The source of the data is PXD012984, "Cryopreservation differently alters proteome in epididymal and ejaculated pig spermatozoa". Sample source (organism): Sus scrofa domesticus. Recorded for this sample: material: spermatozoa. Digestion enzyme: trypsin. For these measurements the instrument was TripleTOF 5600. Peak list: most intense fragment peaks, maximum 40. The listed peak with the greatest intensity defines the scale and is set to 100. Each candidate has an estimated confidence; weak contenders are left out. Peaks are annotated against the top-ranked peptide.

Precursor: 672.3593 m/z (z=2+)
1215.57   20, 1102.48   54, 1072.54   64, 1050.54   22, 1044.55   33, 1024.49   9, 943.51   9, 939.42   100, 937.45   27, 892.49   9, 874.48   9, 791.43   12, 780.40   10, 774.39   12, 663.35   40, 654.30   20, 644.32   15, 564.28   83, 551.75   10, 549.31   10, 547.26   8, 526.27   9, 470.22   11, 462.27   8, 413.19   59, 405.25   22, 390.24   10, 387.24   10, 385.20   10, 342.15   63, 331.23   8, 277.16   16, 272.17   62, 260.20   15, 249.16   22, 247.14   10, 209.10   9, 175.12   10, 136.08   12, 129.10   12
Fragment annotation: b8 = 1072.54 | y2 = 272.17 | precursor-18^2 = 663.35 | a8 = 1044.55 | y7-17 = 937.45 | a2 = 249.16 | y8-17 = 1050.54 | b2 = 277.16 | y6-17 = 774.39 | immonium Y = 136.08 | y6 = 791.43 | b3 = 390.24 | y1 = 175.12 | b7 = 943.51
Candidate peptides:
- YIIYAYREPR (confidence 98%)
PTMs: none | Molecular formula: C64H94N16O16 | Calculated monoisotopic mass: 1342.7034 Da | Mass error: +0.5 ppm | Matched intensity: 37% | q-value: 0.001